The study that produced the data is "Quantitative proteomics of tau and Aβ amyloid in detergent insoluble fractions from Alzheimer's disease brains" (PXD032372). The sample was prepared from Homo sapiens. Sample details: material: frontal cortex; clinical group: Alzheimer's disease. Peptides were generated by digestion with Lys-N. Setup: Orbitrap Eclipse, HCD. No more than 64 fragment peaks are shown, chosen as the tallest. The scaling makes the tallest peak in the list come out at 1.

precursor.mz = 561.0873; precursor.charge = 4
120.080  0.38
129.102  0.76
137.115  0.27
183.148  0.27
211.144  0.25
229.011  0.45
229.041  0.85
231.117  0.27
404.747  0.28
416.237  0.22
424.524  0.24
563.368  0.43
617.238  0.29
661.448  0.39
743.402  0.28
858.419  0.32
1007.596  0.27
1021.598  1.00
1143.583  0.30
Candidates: {"KVVVHPLVLLSVVDHFNRIG": "90%"}
Calculated mass: 2240.3157 Da | Error: +1.9 ppm | Share of listed intensity explained: 30% | Cleavages seen: 5 of 19 | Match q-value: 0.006 | Protein's organism: Homo sapiens | Order not shown by the fragments: K1-V2, V3-H5, P6-L10, S11-V13, H15-G20
Marked peaks: immonium F at 120.080, b2-17 at 211.144, b5 at 563.368, y6 at 743.402, y7 at 858.419, y18^2 at 1007.596, y10 at 1143.583